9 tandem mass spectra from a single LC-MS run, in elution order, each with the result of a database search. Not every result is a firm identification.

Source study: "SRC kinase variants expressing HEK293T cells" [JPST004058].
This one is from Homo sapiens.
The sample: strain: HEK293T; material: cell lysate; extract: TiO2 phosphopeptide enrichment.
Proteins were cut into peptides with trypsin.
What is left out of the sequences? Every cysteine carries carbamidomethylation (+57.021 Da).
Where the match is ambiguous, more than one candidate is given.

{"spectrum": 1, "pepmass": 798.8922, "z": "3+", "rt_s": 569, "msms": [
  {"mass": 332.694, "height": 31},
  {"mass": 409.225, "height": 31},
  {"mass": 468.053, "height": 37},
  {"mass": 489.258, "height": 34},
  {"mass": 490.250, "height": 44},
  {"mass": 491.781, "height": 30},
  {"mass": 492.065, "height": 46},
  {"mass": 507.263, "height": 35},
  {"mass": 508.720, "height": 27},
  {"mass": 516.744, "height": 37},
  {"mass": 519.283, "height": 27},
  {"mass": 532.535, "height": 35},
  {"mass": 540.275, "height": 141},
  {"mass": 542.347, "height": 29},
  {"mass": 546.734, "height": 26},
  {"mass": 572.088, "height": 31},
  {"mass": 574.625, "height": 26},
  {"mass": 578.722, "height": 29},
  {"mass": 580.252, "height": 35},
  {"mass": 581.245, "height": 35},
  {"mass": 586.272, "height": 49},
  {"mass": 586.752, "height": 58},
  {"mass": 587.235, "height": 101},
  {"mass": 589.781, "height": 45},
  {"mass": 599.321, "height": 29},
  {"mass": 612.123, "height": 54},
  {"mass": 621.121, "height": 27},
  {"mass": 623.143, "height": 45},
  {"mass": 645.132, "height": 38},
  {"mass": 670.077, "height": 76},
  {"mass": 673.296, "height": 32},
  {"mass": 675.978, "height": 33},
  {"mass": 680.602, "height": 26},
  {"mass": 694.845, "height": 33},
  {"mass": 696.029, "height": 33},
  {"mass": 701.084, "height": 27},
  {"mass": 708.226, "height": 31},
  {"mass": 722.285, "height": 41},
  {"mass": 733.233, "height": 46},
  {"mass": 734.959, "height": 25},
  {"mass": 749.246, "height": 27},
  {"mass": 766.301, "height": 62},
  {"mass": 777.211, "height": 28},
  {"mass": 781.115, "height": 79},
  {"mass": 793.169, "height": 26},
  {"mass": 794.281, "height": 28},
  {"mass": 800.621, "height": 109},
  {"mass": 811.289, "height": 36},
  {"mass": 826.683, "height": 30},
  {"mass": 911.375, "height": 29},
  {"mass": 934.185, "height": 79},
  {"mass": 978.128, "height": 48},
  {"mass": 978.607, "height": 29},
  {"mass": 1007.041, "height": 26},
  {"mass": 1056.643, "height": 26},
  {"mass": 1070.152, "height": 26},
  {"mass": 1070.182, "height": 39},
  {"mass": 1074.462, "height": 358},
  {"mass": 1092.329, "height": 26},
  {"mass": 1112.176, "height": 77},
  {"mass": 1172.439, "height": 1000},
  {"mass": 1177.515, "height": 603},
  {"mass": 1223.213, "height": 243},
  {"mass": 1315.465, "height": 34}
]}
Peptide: unknown

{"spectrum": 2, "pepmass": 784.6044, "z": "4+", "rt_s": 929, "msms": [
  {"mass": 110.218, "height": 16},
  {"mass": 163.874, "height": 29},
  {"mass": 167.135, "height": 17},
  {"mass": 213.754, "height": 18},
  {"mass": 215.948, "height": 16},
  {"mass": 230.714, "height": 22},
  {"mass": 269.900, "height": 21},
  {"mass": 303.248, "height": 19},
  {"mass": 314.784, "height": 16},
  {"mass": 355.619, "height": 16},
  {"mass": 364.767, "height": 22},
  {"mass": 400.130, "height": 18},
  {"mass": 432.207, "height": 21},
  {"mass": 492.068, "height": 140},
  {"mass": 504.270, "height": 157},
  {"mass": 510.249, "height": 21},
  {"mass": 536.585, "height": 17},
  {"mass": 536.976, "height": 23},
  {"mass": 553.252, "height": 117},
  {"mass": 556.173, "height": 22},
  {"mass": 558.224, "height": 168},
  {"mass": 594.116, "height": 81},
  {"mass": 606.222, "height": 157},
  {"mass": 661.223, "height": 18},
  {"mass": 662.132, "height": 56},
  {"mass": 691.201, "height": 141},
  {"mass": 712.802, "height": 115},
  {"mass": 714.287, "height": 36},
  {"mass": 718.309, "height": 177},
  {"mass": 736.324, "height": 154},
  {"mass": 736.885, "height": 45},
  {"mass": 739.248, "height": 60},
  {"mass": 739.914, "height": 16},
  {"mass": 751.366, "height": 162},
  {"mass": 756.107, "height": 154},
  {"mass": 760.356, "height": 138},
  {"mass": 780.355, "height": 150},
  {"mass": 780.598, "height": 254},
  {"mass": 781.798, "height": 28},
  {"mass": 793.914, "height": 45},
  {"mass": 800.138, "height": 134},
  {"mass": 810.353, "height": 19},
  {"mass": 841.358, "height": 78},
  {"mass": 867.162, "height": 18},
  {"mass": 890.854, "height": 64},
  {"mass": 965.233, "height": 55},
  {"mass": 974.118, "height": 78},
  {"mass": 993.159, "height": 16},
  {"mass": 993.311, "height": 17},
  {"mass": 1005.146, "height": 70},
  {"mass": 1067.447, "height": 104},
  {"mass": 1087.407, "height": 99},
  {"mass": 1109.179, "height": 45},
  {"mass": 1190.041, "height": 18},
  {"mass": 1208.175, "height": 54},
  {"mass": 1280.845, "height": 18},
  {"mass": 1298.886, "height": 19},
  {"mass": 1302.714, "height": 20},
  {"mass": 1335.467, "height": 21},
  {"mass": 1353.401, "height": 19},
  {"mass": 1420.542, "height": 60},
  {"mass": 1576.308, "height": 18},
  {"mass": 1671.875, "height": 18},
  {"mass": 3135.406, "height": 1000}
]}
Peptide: none found

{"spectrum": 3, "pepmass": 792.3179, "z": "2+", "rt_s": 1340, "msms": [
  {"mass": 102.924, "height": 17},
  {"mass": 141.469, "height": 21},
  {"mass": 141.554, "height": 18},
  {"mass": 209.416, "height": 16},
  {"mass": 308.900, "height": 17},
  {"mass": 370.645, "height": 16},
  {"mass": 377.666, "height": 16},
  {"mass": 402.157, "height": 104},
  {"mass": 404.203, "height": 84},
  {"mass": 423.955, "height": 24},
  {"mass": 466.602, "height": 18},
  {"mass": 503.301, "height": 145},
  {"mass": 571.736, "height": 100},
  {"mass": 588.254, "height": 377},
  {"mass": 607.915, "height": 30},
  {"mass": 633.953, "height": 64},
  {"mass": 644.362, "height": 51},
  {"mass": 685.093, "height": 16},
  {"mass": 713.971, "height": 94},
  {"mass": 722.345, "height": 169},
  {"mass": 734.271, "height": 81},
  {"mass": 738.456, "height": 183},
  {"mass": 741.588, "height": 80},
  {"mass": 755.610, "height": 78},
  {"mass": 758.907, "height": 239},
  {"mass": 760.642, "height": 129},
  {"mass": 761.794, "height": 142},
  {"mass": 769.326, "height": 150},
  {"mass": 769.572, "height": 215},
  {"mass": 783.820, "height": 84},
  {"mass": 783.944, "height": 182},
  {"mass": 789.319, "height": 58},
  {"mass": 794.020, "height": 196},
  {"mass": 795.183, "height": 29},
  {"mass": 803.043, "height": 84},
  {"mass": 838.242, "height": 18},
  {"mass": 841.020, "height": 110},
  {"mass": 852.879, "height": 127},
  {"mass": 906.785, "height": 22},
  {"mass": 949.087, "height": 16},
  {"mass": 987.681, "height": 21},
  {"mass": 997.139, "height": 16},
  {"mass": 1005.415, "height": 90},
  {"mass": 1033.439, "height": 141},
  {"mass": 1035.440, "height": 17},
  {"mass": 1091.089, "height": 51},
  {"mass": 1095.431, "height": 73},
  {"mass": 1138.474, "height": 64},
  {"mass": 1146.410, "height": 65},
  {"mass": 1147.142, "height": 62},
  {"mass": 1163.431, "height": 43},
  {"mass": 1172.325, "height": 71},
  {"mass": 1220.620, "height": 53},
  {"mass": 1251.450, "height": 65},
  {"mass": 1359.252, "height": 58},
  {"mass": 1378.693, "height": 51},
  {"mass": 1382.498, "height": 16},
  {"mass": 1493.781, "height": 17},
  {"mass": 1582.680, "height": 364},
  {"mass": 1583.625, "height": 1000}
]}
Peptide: not identified

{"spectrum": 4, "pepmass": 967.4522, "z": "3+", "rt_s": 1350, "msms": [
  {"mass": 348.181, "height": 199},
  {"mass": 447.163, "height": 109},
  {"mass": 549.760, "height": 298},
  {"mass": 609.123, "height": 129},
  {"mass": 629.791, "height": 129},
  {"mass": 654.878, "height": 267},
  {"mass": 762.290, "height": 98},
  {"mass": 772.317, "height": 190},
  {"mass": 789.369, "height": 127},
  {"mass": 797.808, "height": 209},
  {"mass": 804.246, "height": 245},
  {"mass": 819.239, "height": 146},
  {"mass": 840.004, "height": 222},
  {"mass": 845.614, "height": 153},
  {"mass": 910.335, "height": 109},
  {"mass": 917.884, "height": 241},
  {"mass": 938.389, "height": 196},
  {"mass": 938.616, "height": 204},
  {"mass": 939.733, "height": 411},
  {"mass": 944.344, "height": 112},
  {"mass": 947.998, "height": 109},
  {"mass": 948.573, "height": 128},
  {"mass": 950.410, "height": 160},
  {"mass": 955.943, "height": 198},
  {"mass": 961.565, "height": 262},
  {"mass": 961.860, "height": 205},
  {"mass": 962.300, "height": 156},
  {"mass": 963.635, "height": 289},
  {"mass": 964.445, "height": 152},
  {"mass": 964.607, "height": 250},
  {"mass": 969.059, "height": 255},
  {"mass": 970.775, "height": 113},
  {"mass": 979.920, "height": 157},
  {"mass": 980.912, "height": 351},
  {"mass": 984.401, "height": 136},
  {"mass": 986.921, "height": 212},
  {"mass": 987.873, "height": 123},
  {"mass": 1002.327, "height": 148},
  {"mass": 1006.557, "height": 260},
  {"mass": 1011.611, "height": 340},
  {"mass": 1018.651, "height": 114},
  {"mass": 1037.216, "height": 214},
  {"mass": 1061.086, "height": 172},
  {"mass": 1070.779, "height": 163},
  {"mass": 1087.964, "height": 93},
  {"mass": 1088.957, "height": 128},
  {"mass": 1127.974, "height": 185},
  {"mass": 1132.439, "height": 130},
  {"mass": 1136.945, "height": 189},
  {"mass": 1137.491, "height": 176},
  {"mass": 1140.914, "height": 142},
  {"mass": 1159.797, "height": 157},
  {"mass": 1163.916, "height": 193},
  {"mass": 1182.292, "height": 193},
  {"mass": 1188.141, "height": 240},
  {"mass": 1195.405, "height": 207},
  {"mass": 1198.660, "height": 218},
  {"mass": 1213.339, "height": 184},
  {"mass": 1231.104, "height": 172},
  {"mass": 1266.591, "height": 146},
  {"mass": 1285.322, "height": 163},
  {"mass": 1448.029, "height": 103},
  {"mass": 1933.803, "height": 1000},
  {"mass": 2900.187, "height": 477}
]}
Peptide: no reliable match

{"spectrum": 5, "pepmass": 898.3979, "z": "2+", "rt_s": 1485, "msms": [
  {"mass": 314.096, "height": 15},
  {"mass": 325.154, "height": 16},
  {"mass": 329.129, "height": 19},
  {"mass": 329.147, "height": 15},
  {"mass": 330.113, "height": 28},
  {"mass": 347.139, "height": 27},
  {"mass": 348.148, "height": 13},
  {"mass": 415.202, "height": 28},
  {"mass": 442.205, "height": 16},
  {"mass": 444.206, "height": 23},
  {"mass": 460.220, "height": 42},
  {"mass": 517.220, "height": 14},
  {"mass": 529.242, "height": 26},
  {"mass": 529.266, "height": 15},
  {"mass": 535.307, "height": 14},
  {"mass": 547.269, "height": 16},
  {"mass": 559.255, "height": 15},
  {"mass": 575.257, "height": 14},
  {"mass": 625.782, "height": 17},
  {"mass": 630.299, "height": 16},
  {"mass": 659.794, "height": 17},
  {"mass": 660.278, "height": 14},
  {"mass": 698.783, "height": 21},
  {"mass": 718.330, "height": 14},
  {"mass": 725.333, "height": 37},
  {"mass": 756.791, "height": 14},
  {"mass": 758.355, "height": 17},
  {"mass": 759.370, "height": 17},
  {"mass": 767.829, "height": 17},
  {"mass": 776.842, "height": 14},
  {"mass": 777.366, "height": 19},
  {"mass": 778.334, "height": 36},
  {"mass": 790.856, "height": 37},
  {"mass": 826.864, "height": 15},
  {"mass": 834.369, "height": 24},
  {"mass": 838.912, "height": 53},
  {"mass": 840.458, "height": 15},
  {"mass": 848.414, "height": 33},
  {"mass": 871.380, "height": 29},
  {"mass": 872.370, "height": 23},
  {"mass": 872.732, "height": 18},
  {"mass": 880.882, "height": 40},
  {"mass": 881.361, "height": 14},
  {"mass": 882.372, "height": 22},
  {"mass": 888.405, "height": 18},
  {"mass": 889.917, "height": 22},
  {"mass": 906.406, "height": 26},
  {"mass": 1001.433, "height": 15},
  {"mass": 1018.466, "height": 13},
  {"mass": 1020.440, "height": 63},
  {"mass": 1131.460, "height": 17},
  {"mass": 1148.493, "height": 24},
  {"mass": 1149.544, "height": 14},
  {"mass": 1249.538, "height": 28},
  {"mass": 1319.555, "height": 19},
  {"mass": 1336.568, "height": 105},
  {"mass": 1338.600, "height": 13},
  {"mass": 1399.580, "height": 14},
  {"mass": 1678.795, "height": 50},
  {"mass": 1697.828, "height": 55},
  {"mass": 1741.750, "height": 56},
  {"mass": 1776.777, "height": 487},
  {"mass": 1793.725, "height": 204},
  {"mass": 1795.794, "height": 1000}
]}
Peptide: LVSCGCGWKGSGEQDR
Estimated probability: 35%
Runners-up: none of these 65%
Assignments:
1336.568 y12
460.220 b4
1249.538 b12
529.242 y4-H2O
1319.555 y12-NH3
659.794 y12-H2O++
660.278 y12-NH3++
442.205 b4-H2O
1795.794 p

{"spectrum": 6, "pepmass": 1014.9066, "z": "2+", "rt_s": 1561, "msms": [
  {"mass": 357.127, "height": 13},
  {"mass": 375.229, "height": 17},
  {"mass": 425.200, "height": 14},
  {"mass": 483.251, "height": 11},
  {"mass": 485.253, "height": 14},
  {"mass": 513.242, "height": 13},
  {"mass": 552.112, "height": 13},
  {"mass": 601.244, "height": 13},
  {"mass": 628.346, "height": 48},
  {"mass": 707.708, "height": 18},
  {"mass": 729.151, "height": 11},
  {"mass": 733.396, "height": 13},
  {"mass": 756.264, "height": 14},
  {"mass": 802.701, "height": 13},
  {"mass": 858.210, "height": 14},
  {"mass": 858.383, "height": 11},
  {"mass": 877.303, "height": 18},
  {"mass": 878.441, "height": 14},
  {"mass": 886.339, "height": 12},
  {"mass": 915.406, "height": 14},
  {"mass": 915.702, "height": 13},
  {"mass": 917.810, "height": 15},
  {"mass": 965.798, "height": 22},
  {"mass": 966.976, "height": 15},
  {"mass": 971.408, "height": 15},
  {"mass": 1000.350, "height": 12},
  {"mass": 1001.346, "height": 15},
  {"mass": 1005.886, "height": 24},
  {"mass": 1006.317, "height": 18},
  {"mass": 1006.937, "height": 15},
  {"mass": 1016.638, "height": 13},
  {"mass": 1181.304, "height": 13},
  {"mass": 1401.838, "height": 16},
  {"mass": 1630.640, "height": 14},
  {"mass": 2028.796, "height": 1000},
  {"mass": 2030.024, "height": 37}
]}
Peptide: MGVMSS(ph)PTENSFTLDADF
Estimated probability: 45%
Runners-up: MGVMS(ph)SPTENSFTLDADF 10%; none of these 45%
Assignments under the best match:
915.406 y8
1000.350 b9
1005.886 p-H2O++
2028.796 p
1001.346 b9 iso1

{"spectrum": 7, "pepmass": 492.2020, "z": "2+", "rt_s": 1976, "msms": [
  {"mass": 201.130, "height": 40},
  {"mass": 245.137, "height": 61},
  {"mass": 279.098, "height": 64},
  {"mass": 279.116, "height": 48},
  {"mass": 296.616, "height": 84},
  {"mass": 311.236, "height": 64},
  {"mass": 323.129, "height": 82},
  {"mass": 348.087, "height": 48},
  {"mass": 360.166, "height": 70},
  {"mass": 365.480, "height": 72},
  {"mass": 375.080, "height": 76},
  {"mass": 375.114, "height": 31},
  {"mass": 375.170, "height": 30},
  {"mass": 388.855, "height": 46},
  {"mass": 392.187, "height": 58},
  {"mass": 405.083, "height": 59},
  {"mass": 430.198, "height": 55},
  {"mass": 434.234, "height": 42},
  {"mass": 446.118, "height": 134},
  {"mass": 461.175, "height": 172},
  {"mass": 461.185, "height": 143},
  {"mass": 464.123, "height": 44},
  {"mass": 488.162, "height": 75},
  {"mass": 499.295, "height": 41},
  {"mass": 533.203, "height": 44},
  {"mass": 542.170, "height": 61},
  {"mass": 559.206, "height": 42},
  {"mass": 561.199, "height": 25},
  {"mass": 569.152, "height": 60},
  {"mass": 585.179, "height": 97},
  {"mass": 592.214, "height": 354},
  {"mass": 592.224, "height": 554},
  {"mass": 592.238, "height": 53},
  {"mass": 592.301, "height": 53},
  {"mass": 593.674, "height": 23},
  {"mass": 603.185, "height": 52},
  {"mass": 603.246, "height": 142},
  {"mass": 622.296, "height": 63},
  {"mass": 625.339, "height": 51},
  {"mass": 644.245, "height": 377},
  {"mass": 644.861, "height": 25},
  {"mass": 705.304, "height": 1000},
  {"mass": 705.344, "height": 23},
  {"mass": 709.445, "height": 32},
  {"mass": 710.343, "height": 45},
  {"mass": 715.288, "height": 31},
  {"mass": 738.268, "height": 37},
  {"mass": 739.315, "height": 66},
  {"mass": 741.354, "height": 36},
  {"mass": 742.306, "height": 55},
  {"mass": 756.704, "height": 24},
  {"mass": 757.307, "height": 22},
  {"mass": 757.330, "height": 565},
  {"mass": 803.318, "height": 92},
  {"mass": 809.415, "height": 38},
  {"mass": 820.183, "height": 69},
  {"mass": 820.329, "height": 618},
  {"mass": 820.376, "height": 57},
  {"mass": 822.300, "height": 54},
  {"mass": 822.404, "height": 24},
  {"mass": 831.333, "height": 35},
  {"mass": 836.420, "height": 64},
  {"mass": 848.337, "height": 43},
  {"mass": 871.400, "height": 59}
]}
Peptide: none found

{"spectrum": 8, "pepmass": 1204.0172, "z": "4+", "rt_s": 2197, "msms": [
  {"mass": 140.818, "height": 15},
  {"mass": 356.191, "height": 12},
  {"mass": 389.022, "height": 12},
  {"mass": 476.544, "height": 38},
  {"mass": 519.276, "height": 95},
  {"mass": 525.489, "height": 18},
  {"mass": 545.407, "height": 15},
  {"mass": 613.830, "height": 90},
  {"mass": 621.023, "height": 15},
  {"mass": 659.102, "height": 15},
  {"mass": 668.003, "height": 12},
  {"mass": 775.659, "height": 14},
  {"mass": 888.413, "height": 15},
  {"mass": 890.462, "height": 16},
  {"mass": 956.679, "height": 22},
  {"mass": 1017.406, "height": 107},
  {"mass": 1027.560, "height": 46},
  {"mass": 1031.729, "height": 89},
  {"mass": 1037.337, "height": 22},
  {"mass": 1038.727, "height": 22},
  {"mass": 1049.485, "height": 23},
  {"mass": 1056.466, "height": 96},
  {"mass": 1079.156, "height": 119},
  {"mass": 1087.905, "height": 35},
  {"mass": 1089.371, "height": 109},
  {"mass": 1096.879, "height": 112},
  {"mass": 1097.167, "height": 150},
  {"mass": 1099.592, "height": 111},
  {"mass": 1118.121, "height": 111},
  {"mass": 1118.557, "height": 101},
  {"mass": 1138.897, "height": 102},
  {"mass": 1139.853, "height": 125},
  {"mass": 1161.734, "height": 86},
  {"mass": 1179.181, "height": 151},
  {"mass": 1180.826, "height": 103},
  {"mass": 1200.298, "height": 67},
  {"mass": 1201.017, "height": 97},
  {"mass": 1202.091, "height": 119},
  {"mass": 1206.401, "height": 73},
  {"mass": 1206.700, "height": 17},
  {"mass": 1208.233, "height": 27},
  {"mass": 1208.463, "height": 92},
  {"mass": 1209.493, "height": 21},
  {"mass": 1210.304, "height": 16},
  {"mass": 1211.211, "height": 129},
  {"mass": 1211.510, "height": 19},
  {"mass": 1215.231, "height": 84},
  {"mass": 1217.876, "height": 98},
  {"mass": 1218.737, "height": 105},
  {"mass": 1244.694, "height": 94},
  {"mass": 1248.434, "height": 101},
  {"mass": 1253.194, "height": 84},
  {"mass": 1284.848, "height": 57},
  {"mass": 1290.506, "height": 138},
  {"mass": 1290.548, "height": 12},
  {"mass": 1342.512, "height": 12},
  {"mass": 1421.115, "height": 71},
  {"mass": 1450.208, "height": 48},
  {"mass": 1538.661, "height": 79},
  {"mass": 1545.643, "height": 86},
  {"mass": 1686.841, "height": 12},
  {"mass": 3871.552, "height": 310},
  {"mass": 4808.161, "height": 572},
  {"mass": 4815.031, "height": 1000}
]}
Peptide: unidentified

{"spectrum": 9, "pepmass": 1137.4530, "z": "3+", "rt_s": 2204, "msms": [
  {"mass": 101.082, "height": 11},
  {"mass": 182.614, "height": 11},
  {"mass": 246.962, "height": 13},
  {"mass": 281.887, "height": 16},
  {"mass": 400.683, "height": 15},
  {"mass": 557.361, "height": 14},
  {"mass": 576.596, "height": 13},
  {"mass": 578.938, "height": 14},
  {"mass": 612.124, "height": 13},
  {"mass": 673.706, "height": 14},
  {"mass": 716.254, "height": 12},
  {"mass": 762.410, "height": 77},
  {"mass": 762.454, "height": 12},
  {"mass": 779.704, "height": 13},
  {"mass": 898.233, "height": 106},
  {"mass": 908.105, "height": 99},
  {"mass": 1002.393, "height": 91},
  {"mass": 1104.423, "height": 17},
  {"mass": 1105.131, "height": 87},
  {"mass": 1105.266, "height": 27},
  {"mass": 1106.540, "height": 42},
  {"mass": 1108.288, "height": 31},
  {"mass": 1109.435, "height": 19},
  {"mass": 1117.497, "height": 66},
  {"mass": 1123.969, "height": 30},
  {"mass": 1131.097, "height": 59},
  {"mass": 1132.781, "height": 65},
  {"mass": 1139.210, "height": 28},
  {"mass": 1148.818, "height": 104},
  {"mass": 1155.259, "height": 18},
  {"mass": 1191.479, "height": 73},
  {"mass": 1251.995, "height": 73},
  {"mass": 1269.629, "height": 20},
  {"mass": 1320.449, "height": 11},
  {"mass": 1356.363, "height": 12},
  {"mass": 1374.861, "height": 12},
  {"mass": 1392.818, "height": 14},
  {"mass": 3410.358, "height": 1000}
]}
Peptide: none found